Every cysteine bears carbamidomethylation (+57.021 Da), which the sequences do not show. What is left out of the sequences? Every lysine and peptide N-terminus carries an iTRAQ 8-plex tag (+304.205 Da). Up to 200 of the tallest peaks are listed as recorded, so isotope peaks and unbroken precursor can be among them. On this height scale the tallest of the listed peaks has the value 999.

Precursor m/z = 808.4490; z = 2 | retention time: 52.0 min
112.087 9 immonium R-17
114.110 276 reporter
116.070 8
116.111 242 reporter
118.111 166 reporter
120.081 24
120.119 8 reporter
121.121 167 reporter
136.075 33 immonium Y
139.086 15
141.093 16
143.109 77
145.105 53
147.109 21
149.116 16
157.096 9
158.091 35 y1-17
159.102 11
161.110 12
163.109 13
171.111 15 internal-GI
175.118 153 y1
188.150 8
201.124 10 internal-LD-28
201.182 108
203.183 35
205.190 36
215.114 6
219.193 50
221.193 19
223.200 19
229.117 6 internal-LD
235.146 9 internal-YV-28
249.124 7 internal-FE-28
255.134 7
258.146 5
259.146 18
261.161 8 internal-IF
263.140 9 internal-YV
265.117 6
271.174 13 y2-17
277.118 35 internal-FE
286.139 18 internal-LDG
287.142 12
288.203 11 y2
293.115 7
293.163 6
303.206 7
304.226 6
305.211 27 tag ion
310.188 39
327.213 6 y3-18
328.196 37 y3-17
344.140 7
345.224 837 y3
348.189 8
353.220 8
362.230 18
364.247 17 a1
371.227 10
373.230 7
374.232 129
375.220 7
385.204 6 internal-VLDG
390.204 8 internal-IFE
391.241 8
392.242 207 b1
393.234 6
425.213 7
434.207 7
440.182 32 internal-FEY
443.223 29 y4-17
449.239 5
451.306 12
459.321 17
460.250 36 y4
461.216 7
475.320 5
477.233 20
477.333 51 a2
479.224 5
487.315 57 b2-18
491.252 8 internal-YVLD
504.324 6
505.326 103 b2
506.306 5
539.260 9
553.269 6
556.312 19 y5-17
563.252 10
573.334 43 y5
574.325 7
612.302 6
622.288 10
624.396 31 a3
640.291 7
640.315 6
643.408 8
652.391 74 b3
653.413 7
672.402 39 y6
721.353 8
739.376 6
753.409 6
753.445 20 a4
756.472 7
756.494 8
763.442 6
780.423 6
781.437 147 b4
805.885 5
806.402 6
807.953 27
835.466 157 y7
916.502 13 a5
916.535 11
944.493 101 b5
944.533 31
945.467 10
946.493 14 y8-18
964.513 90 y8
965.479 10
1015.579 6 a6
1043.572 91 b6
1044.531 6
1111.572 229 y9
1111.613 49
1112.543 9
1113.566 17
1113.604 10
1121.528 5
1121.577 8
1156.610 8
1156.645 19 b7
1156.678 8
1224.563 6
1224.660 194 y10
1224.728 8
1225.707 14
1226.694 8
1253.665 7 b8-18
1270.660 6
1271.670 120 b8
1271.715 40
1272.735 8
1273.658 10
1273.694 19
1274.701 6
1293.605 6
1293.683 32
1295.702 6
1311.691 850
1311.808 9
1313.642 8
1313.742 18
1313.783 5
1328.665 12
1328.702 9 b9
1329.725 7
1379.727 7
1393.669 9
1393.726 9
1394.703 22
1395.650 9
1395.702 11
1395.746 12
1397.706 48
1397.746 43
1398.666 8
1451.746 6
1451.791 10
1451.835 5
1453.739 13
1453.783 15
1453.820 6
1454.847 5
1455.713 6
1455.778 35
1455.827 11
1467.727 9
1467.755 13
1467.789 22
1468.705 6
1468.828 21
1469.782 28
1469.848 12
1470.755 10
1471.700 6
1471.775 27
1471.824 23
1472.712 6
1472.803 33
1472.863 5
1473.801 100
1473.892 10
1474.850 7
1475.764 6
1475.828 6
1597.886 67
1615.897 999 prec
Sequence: SIFEYVLDGIR
P(correct): 0.99
Alternatives: none close
Theoretical neutral mass: 1614.8924 Da
Error: -5.5 ppm
Matched intensity: 62%
Bonds covered: 10 of 10
Protein match: AIG1-type G domain-containing protein (LOC123384081, A0ABI8AAK3)

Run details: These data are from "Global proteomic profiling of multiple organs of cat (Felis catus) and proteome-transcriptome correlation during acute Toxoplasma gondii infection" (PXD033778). Sampled organism(s): Felis catus. Sample details: time: 7 days post-infection. Digestion: trypsin. Recorded on TripleTOF 5600.